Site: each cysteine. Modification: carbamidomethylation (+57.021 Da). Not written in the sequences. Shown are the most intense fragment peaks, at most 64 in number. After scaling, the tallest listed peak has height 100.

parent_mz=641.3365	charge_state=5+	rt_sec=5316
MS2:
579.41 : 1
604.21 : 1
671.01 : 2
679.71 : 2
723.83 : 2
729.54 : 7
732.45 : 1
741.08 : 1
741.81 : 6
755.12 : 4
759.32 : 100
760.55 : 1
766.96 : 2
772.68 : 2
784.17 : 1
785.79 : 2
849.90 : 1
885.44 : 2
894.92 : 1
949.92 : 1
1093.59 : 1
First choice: AVAGSHPVAVQCQEAQLVVTVHRDLFGTGR
Confidence in the match: 0.60
Other possibilities: something else 0.40
Neutral mass: 3201.646 Da
Identified fragments: -

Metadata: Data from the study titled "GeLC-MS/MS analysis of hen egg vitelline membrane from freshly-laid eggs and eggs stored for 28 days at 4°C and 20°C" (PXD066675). Material from Gallus gallus was analysed. Sample conditions: strain: Lohmann Tradition laying hens; material: egg vitelline membrane; time: 28 days storage; treatment: storage at 4 °C. Digestion enzyme: trypsin. Instrument: LTQ Orbitrap Velos. Fragment masses are of low resolution, good to about 0.5 m/z.